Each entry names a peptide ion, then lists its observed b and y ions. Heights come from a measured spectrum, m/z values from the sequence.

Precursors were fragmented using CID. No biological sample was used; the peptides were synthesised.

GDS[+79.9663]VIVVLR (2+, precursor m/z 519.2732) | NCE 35
- 288.203 → 40 y(2)
- 387.271 → 50 y(3)
- 486.340 → 80 y(4)
- 490.762 → 999 y(8)++
- 552.207 → 20 b(5)
- 599.424 → 70 y(5)
- 750.343 → 10 b(7)

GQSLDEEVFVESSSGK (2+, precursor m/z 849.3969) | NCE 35
- 273.119 → 20 b(3)
- 291.166 → 40 y(3)
- 378.198 → 70 y(4)
- 386.203 → 20 b(4)
- 465.230 → 230 y(5)
- 501.230 → 40 b(5)
- 594.273 → 500 y(6)
- 630.273 → 50 b(6)
- 656.799 → 40 y(12)++
- 693.341 → 320 y(7)
- 713.341 → 20 y(13)++
- 756.857 → 100 y(14)++
- 759.316 → 90 b(7)
- 820.886 → 50 y(15)++
- 840.410 → 999 y(8)
- 858.384 → 80 b(8)
- 939.478 → 260 y(9)
- 1005.452 → 130 b(9)
- 1068.521 → 240 y(10)
- 1104.521 → 210 b(10)
- 1197.563 → 190 y(11)
- 1233.563 → 140 b(11)
- 1312.590 → 320 y(12)
- 1320.595 → 60 b(12)
- 1407.627 → 40 b(13)
- 1425.674 → 90 y(13)
- 1494.659 → 30 b(14)
- 1512.706 → 150 y(14)
- 1551.681 → 20 b(15)

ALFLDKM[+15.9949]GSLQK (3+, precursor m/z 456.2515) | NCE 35
- 185.128 → 473 b(2)
- 332.197 → 158 b(3)
- 340.176 → 53 y(6)++
- 404.223 → 79 y(7)++
- 418.223 → 53 b(7)++
- 461.737 → 289 y(8)++
- 518.279 → 999 y(9)++
- 532.309 → 79 y(5)
- 560.308 → 79 b(5)
- 591.813 → 973 y(10)++
- 610.821 → 26 b(11)++
- 648.355 → 131 y(11)++
- 688.403 → 26 b(6)

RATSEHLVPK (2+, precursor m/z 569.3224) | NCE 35
- 244.166 → 320 y(2)
- 341.667 → 80 b(6)++
- 343.234 → 40 y(3)
- 398.209 → 110 b(7)++
- 447.743 → 120 b(8)++
- 456.318 → 10 y(4)
- 491.272 → 20 y(9)++
- 496.270 → 20 b(9)++
- 545.268 → 40 b(5)
- 593.377 → 30 y(5)
- 682.327 → 30 b(6)
- 795.411 → 60 b(7)
- 894.479 → 999 b(8)

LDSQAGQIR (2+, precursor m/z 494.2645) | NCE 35
- 175.119 → 130 y(1)
- 229.118 → 217 b(2)
- 288.203 → 174 y(2)
- 316.150 → 87 b(3)
- 336.693 → 22 y(6)++
- 380.209 → 565 y(7)++
- 416.262 → 174 y(3)
- 437.723 → 65 y(8)++
- 444.209 → 152 b(4)
- 473.283 → 999 y(4)
- 515.246 → 239 b(5)
- 544.320 → 652 y(5)
- 572.267 → 22 b(6)
- 672.379 → 174 y(6)
- 700.326 → 65 b(7)
- 759.411 → 608 y(7)
- 813.410 → 87 b(8)
- 874.438 → 87 y(8)

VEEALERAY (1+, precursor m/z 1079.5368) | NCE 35
- 358.161 → 20 b(3)
- 409.219 → 220 y(3)
- 429.198 → 40 b(4)
- 538.262 → 20 y(4)
- 542.282 → 50 b(5)
- 651.346 → 40 y(5)
- 671.325 → 50 b(6)
- 722.383 → 809 y(6)
- 827.426 → 629 b(7)
- 851.426 → 999 y(7)
- 898.463 → 210 b(8)
- 980.468 → 20 y(8)

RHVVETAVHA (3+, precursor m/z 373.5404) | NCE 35
- 147.587 → 40 b(2)++
- 197.121 → 180 b(3)++
- 199.113 → 50 y(4)++
- 227.114 → 180 y(2)
- 246.656 → 649 b(4)++
- 249.637 → 70 y(5)++
- 294.167 → 420 b(2)
- 311.177 → 709 b(5)++
- 314.158 → 130 y(6)++
- 326.182 → 160 y(3)
- 361.701 → 490 b(6)++
- 363.693 → 260 y(7)++
- 393.236 → 999 b(3)
- 397.219 → 370 y(4)
- 413.227 → 50 y(8)++
- 446.754 → 160 b(8)++
- 481.756 → 20 y(9)++
- 492.304 → 230 b(4)
- 498.267 → 569 y(5)
- 515.283 → 30 b(9)++
- 621.347 → 80 b(5)
- 627.310 → 729 y(6)
- 726.378 → 80 y(7)
- 793.432 → 80 b(7)

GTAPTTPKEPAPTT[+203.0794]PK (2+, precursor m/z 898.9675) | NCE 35
- 327.166 → 30 b(4)
- 428.214 → 20 b(5)
- 526.275 → 20 b(11)++
- 529.262 → 230 b(6)
- 574.801 → 30 b(12)++
- 625.325 → 20 b(13)++
- 626.314 → 30 b(7)
- 634.840 → 40 y(10)++
- 649.340 → 40 y(4)
- 685.364 → 70 y(11)++
- 735.888 → 30 y(12)++
- 746.393 → 220 y(5)
- 754.409 → 70 b(8)
- 777.388 → 40 b(14)++
- 784.414 → 999 y(13)++
- 817.430 → 10 y(6)
- 819.933 → 110 y(14)++
- 825.915 → 20 b(15)++
- 870.457 → 20 y(15)++
- 883.452 → 490 b(9)
- 914.483 → 380 y(7)
- 980.505 → 10 b(10)
- 1043.526 → 120 y(8)
- 1051.542 → 559 b(11)
- 1148.595 → 30 b(12)
- 1171.620 → 30 y(9)
- 1249.642 → 90 b(13)
- 1268.673 → 919 y(10)
- 1369.721 → 30 y(11)
- 1470.769 → 20 y(12)
- 1553.769 → 170 b(14)
- 1567.821 → 20 y(13)

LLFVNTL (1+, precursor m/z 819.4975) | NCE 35
- 347.193 → 30 y(3)
- 374.244 → 250 b(3)
- 446.261 → 80 y(4)
- 473.312 → 270 b(4)
- 587.355 → 380 b(5)
- 593.329 → 370 y(5)
- 688.403 → 999 b(6)
- 706.413 → 100 y(6)

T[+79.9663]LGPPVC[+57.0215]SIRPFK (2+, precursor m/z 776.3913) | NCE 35
- 294.181 → 30 y(2)
- 295.105 → 30 b(2)
- 391.234 → 80 y(3)
- 454.245 → 20 y(7)++
- 547.335 → 90 y(4)
- 552.305 → 50 y(9)++
- 581.278 → 10 b(10)++
- 600.832 → 789 y(10)++
- 629.342 → 989 y(11)++
- 645.301 → 70 b(6)
- 660.419 → 80 y(5)
- 685.884 → 999 y(12)++
- 703.339 → 50 b(12)++
- 747.451 → 100 y(6)
- 907.482 → 60 y(7)
- 1006.550 → 10 y(8)
- 1103.603 → 20 y(9)
- 1161.549 → 40 b(10)
- 1200.656 → 20 y(10)
- 1257.677 → 30 y(11)
- 1258.601 → 20 b(11)
- 1405.670 → 20 b(12)

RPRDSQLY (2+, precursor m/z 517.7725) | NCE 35
- 182.081 → 137 y(1)
- 254.161 → 450 b(2)
- 263.148 → 999 b(4)++
- 295.165 → 313 y(2)
- 306.664 → 59 b(5)++
- 370.694 → 411 b(6)++
- 391.196 → 20 y(6)++
- 410.262 → 157 b(3)
- 427.236 → 920 b(7)++
- 439.722 → 78 y(7)++
- 510.256 → 470 y(4)
- 525.289 → 333 b(4)
- 612.321 → 39 b(5)
- 781.384 → 215 y(6)
- 878.437 → 255 y(7)